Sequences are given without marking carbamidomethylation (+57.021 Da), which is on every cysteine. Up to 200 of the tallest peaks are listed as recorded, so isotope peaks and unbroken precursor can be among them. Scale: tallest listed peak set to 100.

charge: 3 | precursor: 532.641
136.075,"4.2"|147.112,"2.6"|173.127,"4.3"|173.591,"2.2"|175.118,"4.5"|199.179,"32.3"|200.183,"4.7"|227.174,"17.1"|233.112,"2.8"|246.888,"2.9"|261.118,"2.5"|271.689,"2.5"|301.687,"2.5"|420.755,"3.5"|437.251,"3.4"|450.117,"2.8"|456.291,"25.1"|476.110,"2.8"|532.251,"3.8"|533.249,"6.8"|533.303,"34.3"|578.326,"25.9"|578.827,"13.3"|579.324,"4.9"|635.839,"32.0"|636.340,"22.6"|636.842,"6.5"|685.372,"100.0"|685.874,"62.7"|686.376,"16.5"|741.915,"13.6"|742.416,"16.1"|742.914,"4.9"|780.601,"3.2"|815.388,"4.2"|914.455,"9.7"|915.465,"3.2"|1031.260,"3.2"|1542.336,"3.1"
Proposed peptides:
* LLVDSVERIDAPIR | 0.99
PTMs: none
Elemental formula: C70H122N20O22
Theoretical neutral mass: 1594.9043 Da
Intensity explained: 79%
Backbone bonds with an ion: 7 of 13
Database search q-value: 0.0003
From protein: FAD-dependent pyridine nucleotide-disulfide oxidoreductase (MSMEI_5293, I7FK86)
Protein positions: 71-84
Residues the ladder does not order: S5-E7, R8-D10, A11-I13
Fragment annotation:
* 175.118 = y1
* 199.179 = a2
* 200.183 = a2 M+1
* 227.174 = b2
* 420.755 = y7²⁺
* 456.291 = y4
* 578.326 = y10²⁺
* 578.827 = y10²⁺ M+1
* 579.324 = y10²⁺ M+2
* 635.839 = y11²⁺
* 636.340 = y11²⁺ M+1
* 636.842 = y11²⁺ M+2
* 685.372 = y12²⁺
* 685.874 = y12²⁺ M+1
* 686.376 = y12²⁺ M+2
* 741.915 = y13²⁺
* 742.416 = y13²⁺ M+1
* 742.914 = y13²⁺ M+2

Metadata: The analysed material came from Mycolicibacterium smegmatis. Conditions of this sample: material: cells; genotype: ApeB-FLAG; treatment: anhydrotetracycline induction; dose: 10 ng/mL anhydrotetracycline; time: stationary phase (24 h); medium: Middlebrook 7H9 with 0.2% glycerol and 0.05% Tween 80; extract: anti-FLAG immunoprecipitation eluate. For digestion, trypsin was used. The measurements used Orbitrap Fusion Lumos as the mass spectrometer and HCD for fragmentation.